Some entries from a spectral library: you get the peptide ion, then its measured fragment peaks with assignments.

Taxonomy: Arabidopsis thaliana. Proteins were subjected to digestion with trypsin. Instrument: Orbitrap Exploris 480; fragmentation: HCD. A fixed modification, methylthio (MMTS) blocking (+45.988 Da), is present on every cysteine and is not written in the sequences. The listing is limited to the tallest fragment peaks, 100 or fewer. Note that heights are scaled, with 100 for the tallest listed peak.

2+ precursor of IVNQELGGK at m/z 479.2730
120.081	2	?
127.087	3	?
129.066	18	?
129.103	14	y1-H2O
130.087	5	y1-NH3
132.077	3	?
141.066	1	?
141.103	2	?
143.082	10	?
147.113	10	y1
155.082	9	?
169.098	5	?
183.114	2	?
185.165	93	a2
186.124	2	y2-H2O
197.093	2	?
200.104	18	?
200.140	6	?
201.125	2	?
204.135	6	y2
213.161	23	b2
214.119	9	int(VN)
226.084	3	?
226.119	5	?
226.156	2	?
227.104	4	?
227.292	7	?
231.113	2	?
243.110	15	int(NQ)
243.146	4	y3-H2O
244.166	7	?
246.183	2	?
258.110	3	int(QE)
260.198	4	?
261.157	23	y3
271.141	9	?
272.172	9	?
297.157	3	?
308.172	5	?
314.183	2	?
321.678	3	?
327.204	3	b3
342.178	3	int(VNQ)
355.126	4	?
355.678	4	?
356.147	9	?
356.171	2	?
363.197	2	?
371.194	2	int(QEL)
371.230	2	?
372.153	21	int(NQE)
372.201	2	?
374.241	22	y4
389.241	2	?
391.202	2	?
420.220	1	?
420.715	2	?
426.200	1	?
427.184	4	?
429.225	3	?
441.238	2	?
468.212	2	?
469.230	4	?
469.754	1	?
471.221	4	int(VNQE)
485.235	5	int(NQEL)
485.274	4	y5-H2O
498.220	2	?
503.284	16	y5
512.272	1	?
518.283	2	?
542.259	2	?
578.349	2	?
584.307	1	b5
613.332	2	y6-H2O
614.319	8	y6-NH3
615.274	2	?
615.337	25	?
631.342	12	y6
641.330	3	?
642.352	2	?
679.400	2	?
682.340	2	?
686.373	16	?
710.347	3	?
711.338	3	?
727.374	2	y7-H2O
728.361	16	y7-NH3
730.335	2	?
743.398	3	?
745.386	100	y7
756.352	4	?
757.417	10	?
793.440	2	?
827.429	5	y8-NH3
828.447	7	?
844.455	41	y8
855.427	2	?
857.444	2	?
868.408	2	?
Estimated probability: 99%

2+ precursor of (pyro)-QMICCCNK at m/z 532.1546
120.081	6	?
122.010	16	?
129.102	74	y1-H2O
130.087	9	y1-NH3
147.113	21	y1
158.514	4	?
167.082	66	?
195.077	13	?
209.092	6	?
215.086	17	a2
217.138	5	?
223.003	8	?
226.119	23	?
227.289	29	?
227.305	16	?
231.720	5	?
233.887	4	?
235.094	17	int(IC-CO)
243.080	14	b2
244.130	22	y2-NH3
261.156	39	y2
263.088	7	int(IC)
265.606	4	?
271.008	18	int(CC-CO)
280.166	6	?
299.002	38	int(CC)
328.170	18	a3
356.165	20	b3
368.024	9	?
375.117	8	?
393.128	12	y3-NH3
409.977	5	?
410.152	39	y3
445.981	5	?
447.997	9	int(CCC)
559.150	67	y4
691.122	10	y5-NH3
708.147	100	y5
821.234	14	y6
Estimated probability: 99%

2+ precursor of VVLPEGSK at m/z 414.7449
120.081	3	?
125.108	2	?
129.103	6	y1-H2O
129.440	1	?
130.086	1	y1-NH3
136.076	1	?
138.092	2	?
147.113	4	y1
155.118	3	?
171.150	100	a2
173.129	18	?
173.526	1	?
174.088	1	?
175.120	10	?
180.544	1	?
183.113	2	?
183.150	2	int(LP-CO)
185.165	2	int(VL-CO)
199.109	3	int(PE-CO)
199.145	63	b2
201.124	10	?
202.083	3	?
211.145	4	int(LP)
213.160	2	int(VL)
227.103	10	int(PE)
227.291	9	?
227.306	2	?
229.848	1	?
234.146	4	y2
251.104	5	?
253.640	1	?
257.653	14	?
259.135	9	y5++
262.646	4	?
271.177	3	?
273.157	2	y3-H2O
276.644	4	?
284.126	5	int(PEG)
288.204	16	?
291.167	24	y3
297.156	3	?
297.648	9	?
312.229	2	b3
315.678	3	y6++
340.187	4	int(LPE)
353.146	2	?
371.157	7	int(PEGS)
389.167	3	?
397.209	3	int(LPEG)
399.238	2	?
402.200	5	y4-H2O
417.248	3	?
420.209	11	y4
430.197	2	?
440.852	1	?
456.246	2	?
481.242	3	?
484.242	4	?
497.273	5	?
499.253	8	y5-H2O
502.250	4	?
514.299	52	?
517.263	92	y5
549.279	3	?
551.253	2	?
611.318	7	?
612.337	14	y6-H2O
620.918	1	?
627.780	1	?
628.343	32	?
630.347	77	y6
650.329	2	?
697.363	6	?
698.351	1	?
708.333	2	?
715.375	43	?
725.359	3	?
726.345	7	?
729.415	14	y7
736.520	1	?
Estimated probability: 99%

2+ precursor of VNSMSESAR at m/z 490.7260
127.087	4	?
129.102	4	?
141.102	1	?
143.082	4	?
147.113	2	?
157.061	2	?
158.093	2	y1-NH3
161.092	1	?
169.097	16	?
174.088	4	int(NS-CO)
175.119	10	y1
175.128	1	?
183.113	2	?
184.072	2	int(NS-H2O)
186.124	9	a2
189.087	1	int(SE-CO)
191.085	4	int(SM-CO)
197.092	18	b2-NH3
201.124	3	?
202.083	7	int(NS)
214.119	31	b2
217.082	2	int(SE)
219.080	2	int(SM)
227.299	4	?
229.118	2	?
229.131	2	y2-NH3
240.098	1	?
246.156	3	y2
256.130	4	?
258.145	1	?
266.114	2	?
276.156	2	?
283.141	11	b3-H2O
284.125	5	b3-NH3
288.101	1	int(SMS-H2O)
301.130	1	?
301.151	12	b3
306.112	1	int(SMS)
315.113	1	int(NSM-H2O)
316.162	4	y3-NH3
321.157	2	?
333.123	1	int(NSM)
333.189	14	y3
338.183	1	?
339.167	17	?
339.192	1	?
375.167	5	y7-H2O++
409.161	1	?
409.678	3	?
415.163	2	b4-NH3
432.188	5	b4
462.231	11	y4
473.209	2	?
481.723	1	p-H2O++
531.253	2	y5-H2O
532.241	2	y5-NH3
549.264	72	y5
680.304	34	y6
692.327	2	?
737.325	1	?
749.326	7	y7-H2O
750.317	3	y7-NH3
767.336	100	y7
777.320	4	?
846.339	3	?
863.367	6	y8-H2O
864.356	12	y8-NH3
866.347	5	?
881.380	39	y8
892.347	3	?
Estimated probability: 99%